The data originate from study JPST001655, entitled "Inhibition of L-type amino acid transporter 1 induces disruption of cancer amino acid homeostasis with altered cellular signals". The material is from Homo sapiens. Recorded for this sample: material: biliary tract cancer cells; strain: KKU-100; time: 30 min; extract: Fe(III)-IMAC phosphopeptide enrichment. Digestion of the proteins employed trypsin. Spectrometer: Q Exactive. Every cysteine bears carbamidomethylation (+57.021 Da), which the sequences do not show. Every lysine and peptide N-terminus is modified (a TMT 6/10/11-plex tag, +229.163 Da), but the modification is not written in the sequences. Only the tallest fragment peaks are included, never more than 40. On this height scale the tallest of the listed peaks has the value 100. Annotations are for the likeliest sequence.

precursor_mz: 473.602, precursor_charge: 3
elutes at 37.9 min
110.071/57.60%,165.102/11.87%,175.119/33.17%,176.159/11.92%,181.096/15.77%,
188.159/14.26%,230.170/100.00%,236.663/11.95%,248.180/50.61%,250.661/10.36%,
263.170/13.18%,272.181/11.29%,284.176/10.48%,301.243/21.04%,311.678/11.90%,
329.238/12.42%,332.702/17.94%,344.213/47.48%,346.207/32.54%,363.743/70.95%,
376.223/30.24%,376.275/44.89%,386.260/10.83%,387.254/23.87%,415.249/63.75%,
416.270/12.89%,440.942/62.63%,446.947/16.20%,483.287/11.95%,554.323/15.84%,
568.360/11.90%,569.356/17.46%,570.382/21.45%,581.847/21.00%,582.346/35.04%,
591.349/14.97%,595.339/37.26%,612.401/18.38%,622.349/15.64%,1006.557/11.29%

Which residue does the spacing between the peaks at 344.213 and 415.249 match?
They sit 71.036 apart, and that matches alanine (A) (residue mass 71.037).

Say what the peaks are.
* 175.119 = y1
* 363.743 = y4++
* 344.213 = b1
* 415.249 = b2
* 612.401 = y3-NH3
* 595.339 = b4-H3PO4
* 387.254 = a2
* 440.942 = prec-H3PO4+++
* 230.170 = tag ion

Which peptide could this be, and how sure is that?
NAPT(ph)PPKR - 99%

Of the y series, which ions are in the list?
y1 and y4.

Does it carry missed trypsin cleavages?
Total missed: 1 (after K7).

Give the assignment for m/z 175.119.
m/z 175.119 is y1: the last residue (R), charge 1+.

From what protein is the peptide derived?
Tyrosine-protein kinase ABL2 (ABL2, P42684), residues 661 to 668.